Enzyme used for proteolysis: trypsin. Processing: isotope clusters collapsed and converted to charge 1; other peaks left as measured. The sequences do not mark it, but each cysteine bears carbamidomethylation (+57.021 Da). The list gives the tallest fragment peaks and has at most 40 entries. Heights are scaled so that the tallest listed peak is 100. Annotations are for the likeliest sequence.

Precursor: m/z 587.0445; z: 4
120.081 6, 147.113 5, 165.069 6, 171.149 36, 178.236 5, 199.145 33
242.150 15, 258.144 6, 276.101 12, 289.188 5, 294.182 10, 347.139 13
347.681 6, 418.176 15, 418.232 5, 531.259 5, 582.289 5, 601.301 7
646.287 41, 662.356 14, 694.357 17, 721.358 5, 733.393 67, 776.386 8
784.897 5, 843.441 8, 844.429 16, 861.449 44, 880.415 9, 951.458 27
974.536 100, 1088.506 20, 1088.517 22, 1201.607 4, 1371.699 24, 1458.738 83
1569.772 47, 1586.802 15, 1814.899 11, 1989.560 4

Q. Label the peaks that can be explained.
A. 120.08 [Imm-F], 147.11 [y1], 242.15 [int. LQ], 258.14 [int. SGI], 276.10 [b2], 294.18 [y2], 347.14 [b3], 347.68 [y5 2+], 418.18 [b4], 531.26 [b5], 582.29 [b6-CH4SO], 601.30 [y10 2+], 646.29 [b6], 694.36 [y5], 721.36 [y13-NH3 2+], 733.39 [y20 3+], 784.90 [y14-H2O 2+], 880.42 [y7], 951.46 [y8], 1088.52 [y9], 1201.61 [y10], 1371.70 [y12], 1458.74 [y13], 1569.77 [y14-NH3], 1586.80 [y14], 1814.90 [y16]

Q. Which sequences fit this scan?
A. M[Oxidation]QAALDLQSGILHAADERDFK - high

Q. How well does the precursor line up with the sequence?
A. Error in ppm: +0.3 (calculated m/z 587.0443).

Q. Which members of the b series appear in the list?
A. b2, b3, b4, b5 and b6.